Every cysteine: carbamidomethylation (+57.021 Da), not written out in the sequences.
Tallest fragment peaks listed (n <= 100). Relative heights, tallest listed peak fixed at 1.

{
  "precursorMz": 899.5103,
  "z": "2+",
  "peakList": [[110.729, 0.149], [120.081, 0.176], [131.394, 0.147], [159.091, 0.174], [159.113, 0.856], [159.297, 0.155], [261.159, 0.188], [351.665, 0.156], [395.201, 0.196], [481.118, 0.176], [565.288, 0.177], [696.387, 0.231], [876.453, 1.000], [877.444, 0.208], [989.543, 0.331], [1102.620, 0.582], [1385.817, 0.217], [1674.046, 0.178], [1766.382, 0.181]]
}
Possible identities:
#1 DPLSGLLLLPAALEGYR - good, 90%
Formula: C83H136N20O24
Precursor mass error: +1.3 ppm
Intensity explained: 50%
Backbone bonds with an ion: 5 of 16
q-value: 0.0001
From protein: Envoplakin (EVPL, Q92817)
Location: 2003-2019
Taxon: Homo sapiens
Precursor neutral mass: 1797.006 Da
Order not shown by the fragments: D1-S4, G5-L7, P10-E14, G15-R17
Peaks accounted for:
y3: 395.201
y8: 876.453
y9: 989.543
y10: 1102.620
y13: 1385.817
b7: 696.387
b6-H2O: 565.288

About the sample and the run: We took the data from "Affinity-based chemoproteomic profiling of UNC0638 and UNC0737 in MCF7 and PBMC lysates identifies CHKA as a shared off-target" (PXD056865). The sample was obtained from Homo sapiens. Experimental condition: strain: MCF7; material: whole cell lysate; extract: affinity pull-down on immobilised UNC0965 (biotinylated UNC0638). Digestion was done with trypsin. MS used: Q Exactive. The peak lists were processed by MaxQuant, which moves fragments of known charge to their 1+ m/z.